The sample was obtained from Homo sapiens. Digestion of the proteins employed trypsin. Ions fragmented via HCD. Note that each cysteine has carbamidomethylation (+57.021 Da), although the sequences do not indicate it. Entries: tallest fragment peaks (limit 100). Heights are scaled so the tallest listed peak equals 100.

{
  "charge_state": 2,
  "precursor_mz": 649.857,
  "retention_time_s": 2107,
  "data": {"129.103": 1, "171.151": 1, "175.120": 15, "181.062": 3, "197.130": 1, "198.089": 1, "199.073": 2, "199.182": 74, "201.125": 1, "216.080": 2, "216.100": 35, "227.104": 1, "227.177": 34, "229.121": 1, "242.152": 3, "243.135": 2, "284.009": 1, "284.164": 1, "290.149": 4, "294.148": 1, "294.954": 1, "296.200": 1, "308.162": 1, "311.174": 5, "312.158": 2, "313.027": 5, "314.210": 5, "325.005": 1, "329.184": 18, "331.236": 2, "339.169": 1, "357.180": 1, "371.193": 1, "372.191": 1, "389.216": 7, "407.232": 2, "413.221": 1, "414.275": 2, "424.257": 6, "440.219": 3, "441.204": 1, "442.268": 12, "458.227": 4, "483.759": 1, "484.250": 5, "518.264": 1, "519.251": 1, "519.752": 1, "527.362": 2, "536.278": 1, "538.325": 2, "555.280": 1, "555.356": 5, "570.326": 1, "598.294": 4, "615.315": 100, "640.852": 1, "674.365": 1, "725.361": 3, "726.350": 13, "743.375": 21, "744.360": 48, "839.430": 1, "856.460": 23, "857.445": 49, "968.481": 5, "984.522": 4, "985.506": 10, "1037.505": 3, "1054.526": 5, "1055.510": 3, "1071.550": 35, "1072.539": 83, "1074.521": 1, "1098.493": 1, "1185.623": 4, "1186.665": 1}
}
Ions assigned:
| m/z | ion |
|---|---|
| 175.120 | y1+ +R |
| 290.149 | y2+ +D |
| 389.216 | y3+ +V |
| 518.264 | y4+ +E |
| 615.315 | y5+ +P |
| 308.162 | y5++ |
| 744.360 | y6+ +Q[+0.9840] |
| 857.445 | y7+ +I |
| 985.506 | y8+ +Q |
| 1072.539 | y9+ +S |
| 1185.623 | y10+ +I |
| 227.177 | b2+ +LI |
| 314.210 | b3+ +S |
| 442.268 | b4+ +Q |
| 555.356 | b5+ +I |
| 372.191 | y3-NH3+ |
| 598.294 | y5-NH3+ |
| 726.350 | y6-H2O+ |
| 839.430 | y7-H2O+ |
| 968.481 | y8-NH3+ |
| 484.250 | y8-H2O++ |
| 1054.526 | y9-H2O+ |
| 1055.510 | y9-NH3+ |
| 296.200 | b3-H2O+ |
| 424.257 | b4-H2O+ |
| 538.325 | b5-NH3+ |
| 199.182 | a2+ |
| 414.275 | a4+ |
| 527.362 | a5+ |
| 640.852 | prec-H2O++ |
| 198.089 | int SQ-H2O |
| 201.125 | int IS |
| 216.100 | int SQ |
| 227.104 | int Q[+0.9840]P |
| 229.121 | int EV |
| 242.152 | int QI |
| 243.135 | int IQ[+0.9840] |
| 311.174 | int ISQ-H2O |
| 329.184 | int ISQ |
| 441.204 | int PEVD |
| 458.227 | int SQIQ[+0.9840] |
Peptide matches:
- LISQIQ[+0.9840]PEVDR | 99%
Explained intensity: 81%
Bond coverage: 10 of 10
Source protein: Lymphoid-specific helicase (HELLS, Q9NRZ9)
Organism: Homo sapiens
Precursor neutral mass: 1297.699 Da
Residues whose order the peaks leave open: none